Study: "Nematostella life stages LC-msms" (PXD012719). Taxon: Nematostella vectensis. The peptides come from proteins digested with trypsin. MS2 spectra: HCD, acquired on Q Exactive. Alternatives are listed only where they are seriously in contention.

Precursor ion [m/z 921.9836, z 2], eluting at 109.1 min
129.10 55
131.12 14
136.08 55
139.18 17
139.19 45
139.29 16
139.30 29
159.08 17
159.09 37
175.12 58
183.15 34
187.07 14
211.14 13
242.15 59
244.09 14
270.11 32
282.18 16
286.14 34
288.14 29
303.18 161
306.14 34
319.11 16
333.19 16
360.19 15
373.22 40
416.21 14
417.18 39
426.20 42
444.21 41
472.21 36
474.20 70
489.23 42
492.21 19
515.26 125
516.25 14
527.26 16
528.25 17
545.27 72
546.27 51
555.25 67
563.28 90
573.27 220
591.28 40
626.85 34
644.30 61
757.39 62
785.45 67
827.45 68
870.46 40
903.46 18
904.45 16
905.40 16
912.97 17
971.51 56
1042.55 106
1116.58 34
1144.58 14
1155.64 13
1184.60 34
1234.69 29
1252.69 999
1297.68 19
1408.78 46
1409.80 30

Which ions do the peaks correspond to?
  175.12 y1
  303.18 y3
  515.26 y5
  644.30 y6
  757.39 y7
  870.46 y8
  971.51 y9
  1042.55 y10
  1155.64 y11
  1252.69 y12
  626.85 y12^2
  1408.78 y14
  306.14 b3
  492.21 b5
  591.28 b6
  1234.69 y12-18
  288.14 b3-18
  417.18 b4-18
  474.20 b5-18
  573.27 b6-18
  563.28 a6
  912.97 prec-18^2
  159.08 int(GT)
  183.15 int(PI-28)
  187.07 int(EG)
  211.14 int(PI)
  244.09 int(DGA)
  270.11 int(PDG)
  282.18 int(PIA)
  286.14 int(EGV)

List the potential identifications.
FGTEGVPIATIIEPDGAR
Confidence in the match: very strong

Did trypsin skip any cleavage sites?
It has none.

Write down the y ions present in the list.
y1, y3, y5, y6, y7, y8, y9, y10, y11, y12 and y14.